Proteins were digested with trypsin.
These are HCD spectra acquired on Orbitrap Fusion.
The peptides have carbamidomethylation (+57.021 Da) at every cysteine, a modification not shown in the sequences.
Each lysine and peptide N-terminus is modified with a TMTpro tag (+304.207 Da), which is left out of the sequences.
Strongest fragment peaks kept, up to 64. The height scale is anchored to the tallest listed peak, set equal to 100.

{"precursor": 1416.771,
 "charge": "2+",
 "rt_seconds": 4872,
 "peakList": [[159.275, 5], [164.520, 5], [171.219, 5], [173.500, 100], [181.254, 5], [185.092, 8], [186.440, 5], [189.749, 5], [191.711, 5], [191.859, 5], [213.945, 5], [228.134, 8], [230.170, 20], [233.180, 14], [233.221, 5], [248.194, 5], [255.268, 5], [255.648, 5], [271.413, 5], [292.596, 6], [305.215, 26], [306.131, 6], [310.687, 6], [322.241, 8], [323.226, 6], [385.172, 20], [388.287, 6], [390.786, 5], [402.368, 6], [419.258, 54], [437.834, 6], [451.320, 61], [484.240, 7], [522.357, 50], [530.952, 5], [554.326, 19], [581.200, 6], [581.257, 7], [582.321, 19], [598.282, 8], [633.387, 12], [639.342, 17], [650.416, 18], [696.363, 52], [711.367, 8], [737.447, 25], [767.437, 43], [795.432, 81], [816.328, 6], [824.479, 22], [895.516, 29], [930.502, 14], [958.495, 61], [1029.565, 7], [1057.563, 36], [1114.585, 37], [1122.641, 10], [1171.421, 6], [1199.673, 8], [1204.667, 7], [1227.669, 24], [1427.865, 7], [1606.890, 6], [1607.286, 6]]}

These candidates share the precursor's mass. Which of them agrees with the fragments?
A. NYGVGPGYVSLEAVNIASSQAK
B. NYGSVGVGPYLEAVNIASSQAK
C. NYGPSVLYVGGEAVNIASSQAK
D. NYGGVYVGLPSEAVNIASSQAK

D, namely NYGGVYVGLPSEAVNIASSQAK.

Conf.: 99%
Peaks accounted for:
- 451.320: y1
- 522.357: y2
- 650.416: y3
- 737.447: y4
- 824.479: y5
- 895.516: y6
- 1122.641: y8
- 419.258: b1
- 582.321: b2
- 639.342: b3
- 696.363: b4
- 795.432: b5
- 958.495: b6
- 1057.563: b7
- 1114.585: b8
- 1227.669: b9
- 633.387: y3-NH3
- 554.326: a2
- 767.437: a5
- 930.502: a6
- 1029.565: a7
- 1199.673: a9
- 185.092: int PS
- 228.134: int NI
- 385.172: int PSEA
- 484.240: int PSEAV
- 598.282: int PSEAVN
- 305.215: cleaved tag